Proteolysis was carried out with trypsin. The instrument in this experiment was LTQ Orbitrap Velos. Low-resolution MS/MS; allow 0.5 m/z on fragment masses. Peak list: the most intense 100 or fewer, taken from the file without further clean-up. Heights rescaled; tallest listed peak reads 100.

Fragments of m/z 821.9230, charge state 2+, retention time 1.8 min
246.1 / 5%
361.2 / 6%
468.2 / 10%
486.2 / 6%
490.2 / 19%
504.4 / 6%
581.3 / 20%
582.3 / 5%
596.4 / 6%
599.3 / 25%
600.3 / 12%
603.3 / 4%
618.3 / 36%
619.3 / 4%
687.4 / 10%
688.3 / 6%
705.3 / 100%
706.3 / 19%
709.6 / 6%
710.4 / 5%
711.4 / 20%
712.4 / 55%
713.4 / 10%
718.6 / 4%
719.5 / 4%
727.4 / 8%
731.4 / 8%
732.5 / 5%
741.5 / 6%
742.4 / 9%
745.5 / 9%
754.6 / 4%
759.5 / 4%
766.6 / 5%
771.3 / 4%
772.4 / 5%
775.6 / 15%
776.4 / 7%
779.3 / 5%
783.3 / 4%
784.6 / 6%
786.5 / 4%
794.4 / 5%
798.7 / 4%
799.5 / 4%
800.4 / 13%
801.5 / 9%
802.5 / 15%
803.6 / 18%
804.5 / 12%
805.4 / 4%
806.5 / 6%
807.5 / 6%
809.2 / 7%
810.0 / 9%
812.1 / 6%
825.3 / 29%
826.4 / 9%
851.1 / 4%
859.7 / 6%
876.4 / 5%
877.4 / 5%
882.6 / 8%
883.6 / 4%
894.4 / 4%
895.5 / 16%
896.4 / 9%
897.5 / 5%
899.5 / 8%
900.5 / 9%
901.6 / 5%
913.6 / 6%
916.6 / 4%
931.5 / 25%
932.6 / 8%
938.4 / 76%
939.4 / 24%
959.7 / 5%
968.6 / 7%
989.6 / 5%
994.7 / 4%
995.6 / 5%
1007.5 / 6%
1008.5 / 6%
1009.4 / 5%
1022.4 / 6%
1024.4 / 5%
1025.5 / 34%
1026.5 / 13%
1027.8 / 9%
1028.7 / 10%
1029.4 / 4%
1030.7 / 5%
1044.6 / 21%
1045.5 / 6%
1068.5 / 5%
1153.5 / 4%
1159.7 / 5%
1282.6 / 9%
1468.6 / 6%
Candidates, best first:
* C(cam)LQ(-nh3)TLLLLSQEDAR 0.70
Neutral mass: 1641.831 Da
Peak annotations: {"361.2": "y3", "490.2": "y4", "618.3": "y5", "705.3": "y6", "931.5": "y8", "1044.6": "y9", "742.4": "y13^2", "486.2": "b4", "599.3": "b5", "712.4": "b6", "825.3": "b7", "938.4": "b8", "1025.5": "b9", "1282.6": "b11", "687.4": "y6-18", "800.4": "y7-18", "913.6": "y8-18", "468.2": "b4-18", "581.3": "b5-18", "807.5": "b7-18", "1007.5": "b9-18", "619.3": "y5 isotope", "706.3": "y6 isotope", "713.4": "b6 isotope", "826.4": "b7 isotope", "932.6": "y8 isotope", "939.4": "b8 isotope", "1045.5": "y9 isotope"}